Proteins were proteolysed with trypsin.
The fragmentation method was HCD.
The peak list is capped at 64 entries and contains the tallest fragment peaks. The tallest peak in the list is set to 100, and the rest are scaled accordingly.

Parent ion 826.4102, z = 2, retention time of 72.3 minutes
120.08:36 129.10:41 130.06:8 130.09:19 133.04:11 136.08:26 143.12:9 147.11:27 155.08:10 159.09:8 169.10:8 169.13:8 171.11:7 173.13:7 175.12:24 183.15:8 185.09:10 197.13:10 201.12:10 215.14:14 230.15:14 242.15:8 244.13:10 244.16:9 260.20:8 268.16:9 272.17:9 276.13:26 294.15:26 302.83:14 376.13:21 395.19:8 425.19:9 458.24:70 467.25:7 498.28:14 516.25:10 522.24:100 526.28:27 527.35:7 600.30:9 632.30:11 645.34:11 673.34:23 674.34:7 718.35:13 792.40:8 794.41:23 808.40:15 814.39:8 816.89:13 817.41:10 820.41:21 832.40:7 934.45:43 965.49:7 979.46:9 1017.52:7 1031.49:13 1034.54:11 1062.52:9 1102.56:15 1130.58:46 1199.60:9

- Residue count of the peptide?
  It has 14 residues.

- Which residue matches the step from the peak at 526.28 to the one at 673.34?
  Spacing 147.06 -> phenylalanine (F), residue mass 147.07.

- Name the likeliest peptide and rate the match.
  FAGLHFFNPVPMM(+15.99)K [very likely]

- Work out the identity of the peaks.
  147.11  y1
294.15  y2
425.19  y3
522.24  y4
718.35  y6
832.40  y7
979.46  y8
632.30  y10^2
276.13  b3
526.28  b5
673.34  b6
820.41  b7
934.45  b8
516.25  b9^2
1130.58  b10
129.10  y1-H2O
130.09  y1-NH3
230.15  y2-CH4SO
458.24  y4-CH4SO
1199.60  y10-CH4SO
600.30  y10-CH4SO^2
498.28  a5
794.41  precursor-CH4SO^2
817.41  precursor-H2O^2
143.12  internal GL-CO
169.13  internal PV-CO
171.11  internal GL
197.13  internal PV
242.15  internal AGL
376.13  internal PMM(+15.99)
120.08  immonium F

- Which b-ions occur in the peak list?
  b3, b5, b6, b7, b8, b9 and b10.

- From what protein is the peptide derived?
  Hydroxyacyl-coenzyme A dehydrogenase, mitochondrial (Hadh, Q61425), residues 166 to 179.